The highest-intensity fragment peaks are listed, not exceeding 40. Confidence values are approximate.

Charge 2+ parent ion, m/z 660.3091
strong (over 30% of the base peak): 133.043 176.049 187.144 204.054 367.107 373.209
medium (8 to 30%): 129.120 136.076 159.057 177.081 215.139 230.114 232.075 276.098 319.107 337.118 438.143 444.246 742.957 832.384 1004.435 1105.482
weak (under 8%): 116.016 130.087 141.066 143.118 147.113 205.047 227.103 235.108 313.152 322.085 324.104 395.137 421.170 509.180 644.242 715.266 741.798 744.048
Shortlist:
1) TLTGDDSWAPEK	0.99
Molecular formula: C57H86N14O22; Theoretical neutral mass: 1318.6041 Da; Precursor mass error: -0.4 ppm; Intensity explained: 27%; Measured neutral mass: 1318.604 Da; Peptide ends: one end was not made by the enzyme; Order not fixed by the main ion series: T1-L2, D6-W8, A9-E11
Peak labels: 130.087 = y1-NH3 | 147.113 = y1 | 187.144 = a2 | 215.139 = b2 | 373.209 = b4 | 444.246 = y4 | 832.384 = y7 | 1004.435 = y9 | 1105.482 = y10

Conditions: The sample was prepared from Cercospora armoraciae. This study characterises the proteins in droplet exudate produced by the horseradish leaf spot pathogen Cercospora armoraciae grown on potato dextrose agar, to explore the exudate's possible role in virulence. A single pooled exudate sample was analysed by shotgun proteomics, with no comparison groups. The sample: material: hyphal exudate droplets; medium: potato dextrose agar; time: 20 days growth. The digestion used trypsin. Data were collected on Orbitrap Fusion Lumos.